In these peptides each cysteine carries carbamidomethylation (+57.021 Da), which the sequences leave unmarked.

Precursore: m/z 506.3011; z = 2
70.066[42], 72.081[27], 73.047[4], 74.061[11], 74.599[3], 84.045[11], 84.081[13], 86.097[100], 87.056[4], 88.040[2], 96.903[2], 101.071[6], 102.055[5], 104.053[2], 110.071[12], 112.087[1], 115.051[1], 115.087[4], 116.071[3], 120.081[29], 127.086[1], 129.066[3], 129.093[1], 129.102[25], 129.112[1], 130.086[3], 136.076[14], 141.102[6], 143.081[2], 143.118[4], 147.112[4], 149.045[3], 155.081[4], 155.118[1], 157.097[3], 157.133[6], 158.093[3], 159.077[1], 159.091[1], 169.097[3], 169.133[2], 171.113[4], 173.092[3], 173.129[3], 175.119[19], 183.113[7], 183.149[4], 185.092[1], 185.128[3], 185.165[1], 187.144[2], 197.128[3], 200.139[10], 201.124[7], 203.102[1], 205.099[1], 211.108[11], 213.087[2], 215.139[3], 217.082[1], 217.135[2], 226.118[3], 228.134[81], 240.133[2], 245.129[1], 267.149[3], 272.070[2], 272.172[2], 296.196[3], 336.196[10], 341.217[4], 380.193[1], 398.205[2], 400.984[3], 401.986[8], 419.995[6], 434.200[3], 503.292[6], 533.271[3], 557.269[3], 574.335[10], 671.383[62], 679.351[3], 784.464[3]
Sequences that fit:
#1 LNIPAGTAVR (confident)
PTMs: none | Molecular formula: C44H78N14O13 | Precursor mass error: +0.4 ppm | Matched intensity: 65% | Backbone bonds with an ion: 5 of 9
Matched peaks:
70.066: imm(P)
72.081: imm(V)
74.061: imm(T)
86.097: imm(L/I)
87.056: imm(N)
101.071: internal-AG-CO
112.087: imm(R-NH3)
129.066: internal-AG
129.112: imm(R)
141.102: internal-PA-CO
143.118: internal-AV-CO
155.081: internal-TA-H2O
158.093: y1-NH3
159.077: internal-GT
169.097: internal-PA
171.113: internal-AV
173.092: internal-TA
175.119: y1
200.139: a2
211.108: b2-NH3
226.118: internal-PAG
228.134: b2
336.196: y7++
341.217: b3
398.205: internal-PAGTA
503.292: y5
574.335: y6
671.383: y7
784.464: y8

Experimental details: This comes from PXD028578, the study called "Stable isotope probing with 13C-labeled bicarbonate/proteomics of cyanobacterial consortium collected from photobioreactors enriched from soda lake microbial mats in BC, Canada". Sample details: organism: cyanobacterial consortium (Candidatus Phormidium alkaliphilum with heterotrophic bacteria); material: cell pellet; treatment: 13C-bicarbonate (2% 13C); setting: stirred photobioreactor, 16:8 h light:dark. Proteins were proteolysed with trypsin. For these measurements the instrument was Q Exactive and fragmentation was done by HCD.